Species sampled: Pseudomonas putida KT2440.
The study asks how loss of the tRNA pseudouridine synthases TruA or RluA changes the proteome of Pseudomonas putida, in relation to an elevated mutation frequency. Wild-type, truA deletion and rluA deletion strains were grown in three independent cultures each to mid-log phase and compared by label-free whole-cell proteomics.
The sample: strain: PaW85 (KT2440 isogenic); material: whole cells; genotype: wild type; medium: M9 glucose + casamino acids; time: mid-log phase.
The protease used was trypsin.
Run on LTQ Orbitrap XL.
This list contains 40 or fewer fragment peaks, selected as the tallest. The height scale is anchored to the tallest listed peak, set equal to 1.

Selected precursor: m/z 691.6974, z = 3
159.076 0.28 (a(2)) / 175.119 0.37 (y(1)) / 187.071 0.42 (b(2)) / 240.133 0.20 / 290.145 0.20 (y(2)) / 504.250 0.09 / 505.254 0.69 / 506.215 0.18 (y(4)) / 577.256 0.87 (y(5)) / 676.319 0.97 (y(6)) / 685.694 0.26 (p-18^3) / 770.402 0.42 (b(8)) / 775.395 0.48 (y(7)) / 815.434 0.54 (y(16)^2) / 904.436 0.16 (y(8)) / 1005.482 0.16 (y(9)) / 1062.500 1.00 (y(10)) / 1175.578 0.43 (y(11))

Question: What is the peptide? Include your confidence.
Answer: DAEKGGVLKLGTEVVASEDR
Estimated probability: 0.99
Other contenders: none in contention